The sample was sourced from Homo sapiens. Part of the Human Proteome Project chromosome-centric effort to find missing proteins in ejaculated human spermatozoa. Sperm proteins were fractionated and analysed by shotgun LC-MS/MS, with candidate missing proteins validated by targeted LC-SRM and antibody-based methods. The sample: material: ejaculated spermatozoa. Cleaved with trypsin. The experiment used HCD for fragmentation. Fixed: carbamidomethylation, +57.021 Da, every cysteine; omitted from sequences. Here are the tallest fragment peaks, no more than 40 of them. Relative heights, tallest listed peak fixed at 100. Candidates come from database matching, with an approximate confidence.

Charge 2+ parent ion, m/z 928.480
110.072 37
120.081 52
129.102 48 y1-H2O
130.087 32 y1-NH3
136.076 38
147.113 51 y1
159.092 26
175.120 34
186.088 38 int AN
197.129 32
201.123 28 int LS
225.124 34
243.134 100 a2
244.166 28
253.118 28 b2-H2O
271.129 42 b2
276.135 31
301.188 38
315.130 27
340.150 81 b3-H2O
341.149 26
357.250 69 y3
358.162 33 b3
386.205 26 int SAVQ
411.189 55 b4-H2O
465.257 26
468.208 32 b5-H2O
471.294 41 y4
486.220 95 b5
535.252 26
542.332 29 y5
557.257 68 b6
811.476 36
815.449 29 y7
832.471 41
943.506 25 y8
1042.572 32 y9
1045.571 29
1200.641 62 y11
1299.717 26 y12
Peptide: [Acetyl]-DLSAGAVSAVQCIANPIK
ID confidence: very strong
Other contenders: none
Formula: C79H134N22O27S
Calculated monoisotopic mass: 1854.9509 Da
Intensity explained: 65%
Bond coverage: 12 of 17
Species: Homo sapiens
Order taken from the database: D1-L2, A4-G5, S8-A9, C12-I13, P16-I17